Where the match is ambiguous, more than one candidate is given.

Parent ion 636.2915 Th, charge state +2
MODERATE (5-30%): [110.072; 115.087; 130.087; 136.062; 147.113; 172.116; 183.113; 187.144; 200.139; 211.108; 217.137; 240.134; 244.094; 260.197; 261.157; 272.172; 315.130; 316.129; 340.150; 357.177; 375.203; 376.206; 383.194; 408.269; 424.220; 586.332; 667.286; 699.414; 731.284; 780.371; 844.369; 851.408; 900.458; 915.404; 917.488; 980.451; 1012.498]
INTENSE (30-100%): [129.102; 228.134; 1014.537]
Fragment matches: 129.102: y1-H2O+; 130.087: y1-NH3+; 147.113: y1+; 200.139: a2+; 211.108: b2-NH3+; 228.134: b2+; 261.157: y2+; 315.130: int NEA; 340.150: b3-NH3+; 357.177: b3+; 424.220: y3+; 667.286: y5-CH4SO+; 731.284: y5+; 780.371: y6-CH4SO+; 844.369: y6+; 851.408: y7-CH4SO+; 915.404: y7+; 980.451: y8-CH4SO+
First choice: LNEALC[Carbamidomethyl]M[Oxidation]YNK
Assignment confidence: very strong
Modifications: carbamidomethylation on C6 and oxidation on M7; Monoisotopic mass: 1270.5686 Da; Mass error: -0.1 ppm; Share of listed intensity explained: 48%; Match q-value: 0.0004; Residues the ladder does not order: L1-N2, C6-M7

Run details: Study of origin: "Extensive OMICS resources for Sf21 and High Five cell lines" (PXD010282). The study covers Spodoptera frugiperda and Trichoplusia ni. Recorded for this sample: strain: Sf21; material: cells; extract: tryptic peptides, high pH reversed-phase prefractionated; method: MaxQuant Andromeda peak list, HCD FTMS. Proteins were subjected to digestion with trypsin. Processing: isotope clusters collapsed and converted to charge 1; other peaks left as measured.